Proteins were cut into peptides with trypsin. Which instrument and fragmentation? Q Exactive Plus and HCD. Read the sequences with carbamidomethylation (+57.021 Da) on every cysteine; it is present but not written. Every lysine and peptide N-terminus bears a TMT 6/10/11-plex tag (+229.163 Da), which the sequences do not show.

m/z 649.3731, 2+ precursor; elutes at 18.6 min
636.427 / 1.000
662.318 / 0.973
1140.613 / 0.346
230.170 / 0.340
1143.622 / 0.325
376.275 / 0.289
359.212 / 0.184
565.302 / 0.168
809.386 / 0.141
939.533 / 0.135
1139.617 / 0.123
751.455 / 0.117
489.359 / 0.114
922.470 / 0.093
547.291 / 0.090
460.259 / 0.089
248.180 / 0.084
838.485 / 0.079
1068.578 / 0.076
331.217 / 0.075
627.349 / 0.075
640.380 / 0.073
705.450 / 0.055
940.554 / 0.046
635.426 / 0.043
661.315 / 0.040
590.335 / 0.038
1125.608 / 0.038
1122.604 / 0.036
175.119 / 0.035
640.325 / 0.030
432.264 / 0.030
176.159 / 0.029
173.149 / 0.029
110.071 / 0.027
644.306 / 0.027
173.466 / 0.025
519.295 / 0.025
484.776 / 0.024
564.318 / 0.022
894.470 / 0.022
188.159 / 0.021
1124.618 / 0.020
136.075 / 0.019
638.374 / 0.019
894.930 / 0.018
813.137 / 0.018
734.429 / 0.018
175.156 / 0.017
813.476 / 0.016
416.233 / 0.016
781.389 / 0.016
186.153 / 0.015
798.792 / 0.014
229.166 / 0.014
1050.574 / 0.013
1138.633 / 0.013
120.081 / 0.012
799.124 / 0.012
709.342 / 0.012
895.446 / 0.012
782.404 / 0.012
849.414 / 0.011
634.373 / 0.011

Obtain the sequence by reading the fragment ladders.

For precursor m/z 649.3731 and charge 2+: neutral mass 1296.732 Da.

y series | from C-terminus | start H2O + H+ (19.018):
y1 376.275: +357.257 = K(+229.16)
y2 489.359: +113.084 = L/I
y3 636.427: +147.068 = F
y4 751.455: +115.028 = maybe D
y5 838.485: +87.030 = S
y6 939.533: +101.048 = T
MH+ minus the last y ion: 358.21 = E with the terminal +229.16

b series read N-terminus first; origin at a proton (1.007):
b1 359.212: +358.205 = E with the terminal +229.16
b2 460.259: +101.047 = T
b3 547.291: +87.032 = S
b4 662.318: +115.027 = maybe D
b5 809.386: +147.068 = F
b6 922.470: +113.084 = L/I
End of the b ladder to MH+ - H2O: 357.26 = K(+229.16)

Sequence with mass gaps: ETS[115.027 Da]FLK. L stands for leucine or isoleucine, which have the same mass.

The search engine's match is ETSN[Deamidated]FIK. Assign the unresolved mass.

115.027 Da is N[Deamidated], whose residues add up to 115.027.
Peptide mass: 1296.733 Da (calculated).

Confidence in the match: 0.99
Assignments:
y_1 +K: 376.275
y_2 +I: 489.359
y_3 +F: 636.427
y_4 +N[Deamidated]: 751.455
y_5 +S: 838.485
y_6 +T: 939.533
b_1 +E: 359.212
b_2 +T: 460.259
b_3 +S: 547.291
b_4 +N[Deamidated]: 662.318
b_5 +F: 809.386
b_6 +I: 922.470
y_4-NH3: 734.429
b_4-H2O: 644.306
a_1: 331.217
a_2: 432.264
a_3: 519.295
a_5: 781.389
a_6: 894.470
immonium F: 120.081
intact tag: 230.170